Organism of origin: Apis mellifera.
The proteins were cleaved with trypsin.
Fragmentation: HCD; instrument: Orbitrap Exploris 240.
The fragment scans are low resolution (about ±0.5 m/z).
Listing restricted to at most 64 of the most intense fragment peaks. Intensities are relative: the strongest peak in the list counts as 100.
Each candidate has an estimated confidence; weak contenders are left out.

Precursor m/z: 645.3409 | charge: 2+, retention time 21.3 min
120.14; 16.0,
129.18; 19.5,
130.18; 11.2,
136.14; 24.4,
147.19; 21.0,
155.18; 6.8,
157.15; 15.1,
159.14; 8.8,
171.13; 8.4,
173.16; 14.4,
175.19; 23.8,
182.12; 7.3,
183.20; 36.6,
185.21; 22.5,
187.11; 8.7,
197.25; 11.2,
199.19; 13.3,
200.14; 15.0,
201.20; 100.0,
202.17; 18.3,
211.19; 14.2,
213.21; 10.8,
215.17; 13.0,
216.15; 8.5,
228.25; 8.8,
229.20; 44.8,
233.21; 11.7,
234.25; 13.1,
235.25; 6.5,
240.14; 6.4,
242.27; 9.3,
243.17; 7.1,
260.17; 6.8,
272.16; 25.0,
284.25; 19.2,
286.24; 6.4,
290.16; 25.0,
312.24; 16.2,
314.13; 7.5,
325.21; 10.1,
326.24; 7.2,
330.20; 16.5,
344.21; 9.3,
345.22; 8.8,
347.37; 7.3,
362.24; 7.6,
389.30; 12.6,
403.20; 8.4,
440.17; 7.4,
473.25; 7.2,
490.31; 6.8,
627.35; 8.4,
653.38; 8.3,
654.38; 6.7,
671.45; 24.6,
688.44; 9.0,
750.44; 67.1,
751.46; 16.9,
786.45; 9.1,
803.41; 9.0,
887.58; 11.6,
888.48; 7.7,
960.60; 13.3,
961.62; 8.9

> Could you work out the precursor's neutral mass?
Multiplying (m/z − 1.00728) by 2 gives a neutral mass of 1288.667 Da.

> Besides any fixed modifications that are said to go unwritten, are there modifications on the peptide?
None to report.

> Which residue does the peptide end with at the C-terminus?
The residue is lysine (K).

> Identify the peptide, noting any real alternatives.
- DITPLPYQQSK (confident)

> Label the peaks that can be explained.
147.19 → y(1)
234.25 → y(2)
362.24 → y(3)
490.31 → y(4)
653.38 → y(5)
750.44 → y(6)
960.60 → y(8)
229.20 → b(2)
330.20 → b(3)
129.18 → y(1)-H2O
344.21 → y(3)-H2O
473.25 → y(4)-NH3
211.19 → b(2)-H2O
312.24 → b(3)-H2O
201.20 → a(2)
136.14 → imm(Y)
751.46 → y(6) isotope
961.62 → y(8) isotope

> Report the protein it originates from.
Zinc finger matrin-type protein CG9776 isoform X1 (100578159, A0A7M7H432), residues 886 to 896.

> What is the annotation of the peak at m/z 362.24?
At m/z 362.24 the ion is y(3), which denotes the last 3 residues (QSK), charge 1+.